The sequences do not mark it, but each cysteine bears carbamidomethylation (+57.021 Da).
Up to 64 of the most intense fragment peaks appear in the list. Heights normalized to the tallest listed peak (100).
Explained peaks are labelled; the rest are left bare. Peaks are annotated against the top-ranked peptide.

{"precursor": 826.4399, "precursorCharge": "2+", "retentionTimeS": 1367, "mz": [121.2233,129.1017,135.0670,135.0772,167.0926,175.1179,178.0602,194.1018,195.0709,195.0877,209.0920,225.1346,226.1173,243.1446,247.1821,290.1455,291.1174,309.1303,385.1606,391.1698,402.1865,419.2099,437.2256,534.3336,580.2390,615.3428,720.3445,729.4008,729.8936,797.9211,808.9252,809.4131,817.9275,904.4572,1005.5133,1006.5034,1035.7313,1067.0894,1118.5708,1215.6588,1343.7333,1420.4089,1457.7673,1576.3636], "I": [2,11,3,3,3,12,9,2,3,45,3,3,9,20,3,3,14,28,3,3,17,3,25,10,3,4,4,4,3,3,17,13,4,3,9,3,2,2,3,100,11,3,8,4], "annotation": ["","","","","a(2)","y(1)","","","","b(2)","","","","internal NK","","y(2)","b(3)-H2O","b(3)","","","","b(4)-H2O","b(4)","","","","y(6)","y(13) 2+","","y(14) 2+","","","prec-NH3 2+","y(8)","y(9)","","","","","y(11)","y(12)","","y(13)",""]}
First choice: GHNKPITALTLSEDR
Match probability: 99%
Mods: none
Elemental formula: C70H118N22O24
Mass error: -2.2 ppm
Intensity explained: 68%
Cleavages seen: 9 of 14
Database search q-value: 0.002
Protein: Actin-interacting protein 1 (PSYICH_LOCUS10029, A0A9P0GHV1)
Residues: 317-331
Protein's organism: Psylliodes chrysocephalus
Residues the ladder does not order: P5-I6, A8-L9, T10-E13

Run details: The origin of the sample is Psylliodes chrysocephalus. Conditions of this sample: material: whole body, adult females (pool of 4). Protein cleavage by trypsin. The instrument in this experiment was Q Exactive; ions were fragmented by HCD.